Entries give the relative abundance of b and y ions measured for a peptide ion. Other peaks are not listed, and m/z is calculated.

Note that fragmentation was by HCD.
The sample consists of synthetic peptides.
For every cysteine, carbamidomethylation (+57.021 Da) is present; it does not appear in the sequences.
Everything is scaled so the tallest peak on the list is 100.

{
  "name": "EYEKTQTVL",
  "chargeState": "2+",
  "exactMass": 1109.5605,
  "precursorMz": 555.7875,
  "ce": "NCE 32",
  "mz": [132.102, 231.170, 293.113, 422.156, 440.706, 550.251, 689.419, 779.357, 880.405, 979.473],
  "intensity": [100, 44, 17, 6, 7, 10, 16, 22, 51, 5],
  "ion": ["y1", "y2", "b2", "b3", "b7++", "b4", "y6", "b6", "b7", "b8"]
}

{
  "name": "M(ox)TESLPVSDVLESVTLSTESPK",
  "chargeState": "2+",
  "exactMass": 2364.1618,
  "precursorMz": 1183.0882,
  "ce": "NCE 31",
  "mz": [244.166, 249.090, 331.198, 378.133, 465.165, 561.288, 578.249, 648.320, 761.404, 862.452, 894.467, 1048.552, 1177.595, 1290.679, 1591.806, 1787.927],
  "intensity": [9, 54, 9, 26, 22, 9, 9, 14, 8, 25, 9, 21, 13, 23, 28, 100],
  "ion": ["y2", "b2", "y3", "b3", "b4", "y5", "b5", "y6", "y7", "y8", "y17++", "y10", "y11", "y12", "y15", "y17"]
}

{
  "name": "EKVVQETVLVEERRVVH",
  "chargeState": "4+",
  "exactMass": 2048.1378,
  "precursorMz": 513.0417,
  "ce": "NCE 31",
  "mz": [156.077, 222.810, 258.145, 265.824, 333.712, 357.213, 379.556, 398.233, 407.719, 412.579, 446.261, 462.754, 512.288, 513.951, 564.985, 568.830, 584.340, 618.365, 666.416, 668.888, 713.383, 733.410, 797.439, 814.430, 846.973],
  "intensity": [21, 4, 3, 2, 5, 8, 11, 8, 2, 5, 5, 5, 31, 2, 2, 100, 4, 67, 1, 53, 5, 31, 17, 3, 3],
  "ion": ["y1", "y5+++", "b2", "y6+++", "y5++", "b3", "y9+++", "y6++", "b7++", "y10+++", "y11+++", "y7++", "y8++", "b13+++", "y14+++", "y9++", "b5", "y10++", "y5", "y11++", "b6", "y12++", "y13++", "b7", "y14++"]
}

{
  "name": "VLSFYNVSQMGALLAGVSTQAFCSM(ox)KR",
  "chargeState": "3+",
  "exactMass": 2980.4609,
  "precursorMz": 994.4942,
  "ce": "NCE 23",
  "mz": [213.160, 300.192, 823.435, 906.958, 972.479, 1036.508, 1080.024, 1129.558, 1186.580, 1268.111],
  "intensity": [33, 17, 17, 33, 33, 17, 100, 17, 33, 17],
  "ion": ["b2", "b3", "b7", "y17++", "y18++", "y19++", "y20++", "y21++", "y22++", "y23++"]
}

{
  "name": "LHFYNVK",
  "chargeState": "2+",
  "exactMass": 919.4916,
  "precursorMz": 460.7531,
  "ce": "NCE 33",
  "mz": [147.113, 246.181, 251.150, 360.224, 398.219, 404.211, 523.287, 561.282, 670.356, 675.325, 774.393, 807.415],
  "intensity": [33, 14, 75, 18, 21, 100, 27, 5, 70, 9, 2, 7],
  "ion": ["y1", "y2", "b2", "y3", "b3", "y6++", "y4", "b4", "y5", "b5", "b6", "y6"]
}

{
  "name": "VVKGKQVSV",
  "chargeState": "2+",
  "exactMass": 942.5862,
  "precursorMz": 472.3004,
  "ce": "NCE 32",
  "mz": [118.086, 199.144, 205.118, 320.711, 370.245, 373.232, 413.761, 422.766, 432.245, 512.355, 560.340, 617.362, 640.414, 739.482, 745.457, 826.515, 844.525],
  "intensity": [9, 22, 33, 3, 4, 56, 5, 28, 4, 2, 3, 36, 13, 10, 100, 3, 13],
  "ion": ["y1", "b2", "y2", "b6++", "b7++", "y7++", "b8++", "y8++", "y4", "b5", "y5", "y6", "b6", "b7", "y7", "b8", "y8"]
}

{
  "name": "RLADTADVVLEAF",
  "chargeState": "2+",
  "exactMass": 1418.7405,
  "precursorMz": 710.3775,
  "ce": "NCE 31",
  "mz": [166.086, 237.123, 366.166, 372.188, 421.722, 456.257, 471.256, 479.250, 527.798, 557.304, 578.318, 592.320, 628.341, 743.368, 842.437, 941.505, 1054.589, 1183.632, 1254.669],
  "intensity": [33, 29, 4, 7, 45, 5, 67, 3, 20, 1, 2, 4, 3, 38, 70, 100, 28, 22, 4],
  "ion": ["y1", "y2", "y3", "b7++", "b8++", "b4", "b9++", "y4", "b10++", "b5", "y5", "b11++", "b6", "b7", "b8", "b9", "b10", "b11", "b12"]
}